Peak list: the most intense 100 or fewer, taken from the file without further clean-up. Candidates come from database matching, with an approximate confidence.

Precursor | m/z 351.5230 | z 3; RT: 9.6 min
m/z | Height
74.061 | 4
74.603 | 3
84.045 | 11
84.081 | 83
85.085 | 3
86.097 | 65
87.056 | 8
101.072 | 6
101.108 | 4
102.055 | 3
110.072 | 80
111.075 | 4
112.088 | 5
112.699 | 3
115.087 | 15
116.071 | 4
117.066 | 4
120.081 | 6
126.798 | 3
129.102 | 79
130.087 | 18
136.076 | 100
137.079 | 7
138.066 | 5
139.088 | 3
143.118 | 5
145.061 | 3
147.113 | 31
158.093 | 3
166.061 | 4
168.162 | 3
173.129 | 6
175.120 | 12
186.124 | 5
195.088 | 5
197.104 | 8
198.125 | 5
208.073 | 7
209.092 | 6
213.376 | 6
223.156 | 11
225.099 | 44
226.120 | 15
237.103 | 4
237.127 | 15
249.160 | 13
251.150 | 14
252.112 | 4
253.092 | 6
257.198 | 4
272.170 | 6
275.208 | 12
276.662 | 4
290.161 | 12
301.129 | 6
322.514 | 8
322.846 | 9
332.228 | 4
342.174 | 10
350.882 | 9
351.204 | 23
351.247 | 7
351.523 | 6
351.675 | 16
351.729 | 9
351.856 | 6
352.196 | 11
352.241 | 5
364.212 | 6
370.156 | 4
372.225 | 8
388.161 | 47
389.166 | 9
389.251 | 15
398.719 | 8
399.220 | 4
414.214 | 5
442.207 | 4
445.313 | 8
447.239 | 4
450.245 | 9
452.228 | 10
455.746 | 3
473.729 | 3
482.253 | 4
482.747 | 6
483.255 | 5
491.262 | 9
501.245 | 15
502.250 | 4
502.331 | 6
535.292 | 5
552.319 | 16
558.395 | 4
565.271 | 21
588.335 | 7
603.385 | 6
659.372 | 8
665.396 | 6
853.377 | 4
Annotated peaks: 147.113: y1, 74.061: y1^2, 275.208: y2, 389.251: y3, 552.319: y4, 276.662: y4^2, 665.396: y5, 322.514: y7^3, 225.099: b2, 388.161: b3, 501.245: b4, 129.102: y1-H2O, 130.087: y1-NH3, 257.198: y2-H2O, 372.225: y3-NH3, 535.292: y4-NH3, 370.156: b3-H2O, 197.104: a2, 351.523: precursor^3, 301.129: int. HY, 414.214: int. HYL, 84.081: immonium K-NH3, 86.097: immonium L/I, 87.056: immonium N, 101.108: immonium K, 110.072: immonium H, 136.076: immonium Y, 85.085: immonium K-NH3 13C, 111.075: immonium H 13C, 137.079: immonium Y 13C, 322.846: y7^3 13C, 351.856: precursor^3 13C, 389.166: b3 13C, 502.250: b4 13C
Likeliest peptide: SHYLYNKK
How sure: 99%
Elemental formula: C49H73N13O13
Theoretical neutral mass: 1051.5451 Da
Precursor error: +2.0 ppm
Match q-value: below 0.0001

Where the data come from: The origin of the sample is Maribacter sp. MAR_2009_72. Conditions of this sample: strain: MAR_2009_72 (DSM 29384); material: cells; medium: HaHa_100V with 0.3 g/L casamino acids; treatment: galactose; dose: 2 g/L; time: harvest at OD600 0.25. The proteins underwent trypsin digestion. The measurements used Q Exactive HF as the mass spectrometer and HCD for fragmentation.